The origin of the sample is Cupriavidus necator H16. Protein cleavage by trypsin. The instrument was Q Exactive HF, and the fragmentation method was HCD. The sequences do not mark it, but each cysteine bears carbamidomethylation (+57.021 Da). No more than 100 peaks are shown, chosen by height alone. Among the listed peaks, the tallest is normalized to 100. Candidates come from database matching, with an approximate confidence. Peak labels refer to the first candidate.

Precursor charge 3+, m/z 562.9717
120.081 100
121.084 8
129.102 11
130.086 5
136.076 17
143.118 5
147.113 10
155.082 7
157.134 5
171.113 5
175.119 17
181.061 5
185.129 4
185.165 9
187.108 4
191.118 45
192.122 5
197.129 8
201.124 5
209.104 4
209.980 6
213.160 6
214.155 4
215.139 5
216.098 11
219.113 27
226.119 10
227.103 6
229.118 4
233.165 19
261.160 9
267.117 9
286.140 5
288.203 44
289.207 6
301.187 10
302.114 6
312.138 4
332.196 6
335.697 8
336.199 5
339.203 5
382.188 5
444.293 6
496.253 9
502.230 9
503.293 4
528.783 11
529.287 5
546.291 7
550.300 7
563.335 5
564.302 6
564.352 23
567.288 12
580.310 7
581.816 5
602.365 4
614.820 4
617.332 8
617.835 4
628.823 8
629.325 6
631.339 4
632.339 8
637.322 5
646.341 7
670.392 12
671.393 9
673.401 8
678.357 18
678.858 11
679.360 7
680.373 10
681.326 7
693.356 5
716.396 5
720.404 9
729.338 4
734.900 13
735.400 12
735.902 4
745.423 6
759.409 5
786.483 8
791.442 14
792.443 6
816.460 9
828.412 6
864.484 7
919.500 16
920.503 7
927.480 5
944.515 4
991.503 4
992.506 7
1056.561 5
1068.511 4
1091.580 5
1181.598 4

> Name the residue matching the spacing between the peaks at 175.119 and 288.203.
Subtraction gives 113.084, which matches the residue mass of leucine or isoleucine (L/I) (113.084).

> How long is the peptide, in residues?
15 amino acid residues.

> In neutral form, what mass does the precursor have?
The m/z less the proton mass (1.00728), all multiplied by 3, is 1685.893 Da.

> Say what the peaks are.
F immonium at 120.08 | a2+ at 191.12 | y2+ at 288.20 | b2+ at 219.11 | FL-CO internal at 233.17 | y12++ at 678.36 | y1+ at 175.12 | y8+ at 919.50 | y7+ at 791.44 | y13++ at 734.90 | y13++ isotope at 735.40 | y9++ at 528.78 | y12++ isotope at 678.86 | LV-CO internal at 185.17 | y6+ at 720.40 | FL internal at 261.16 | F immonium isotope at 121.08 | y11++ at 628.82 | y12++ 2nd isotope at 679.36 | y4+ at 550.30 | y8+ isotope at 920.50 | y11++ isotope at 629.33 | b3+ at 332.20 | y7+ isotope at 792.44 | y2+ isotope at 289.21 | LV internal at 213.16 | y9++ isotope at 529.29 | GI-CO internal at 143.12 | a2+ isotope at 192.12 | y9+ at 1056.56 | VE-CO internal at 201.12 | GI internal at 171.11 | AH internal at 209.10 | y13++ 2nd isotope at 735.90 | VE internal at 229.12

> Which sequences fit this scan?
AFLVEAHQAGIFDIR
Confidence: 99%

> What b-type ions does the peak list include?
b2 and b3.

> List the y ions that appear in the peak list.
y1, y2, y4, y6, y7, y8, y9, y11, y12 and y13.

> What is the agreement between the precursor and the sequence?
Calculated m/z 562.9703 implies an error of +2.6 ppm.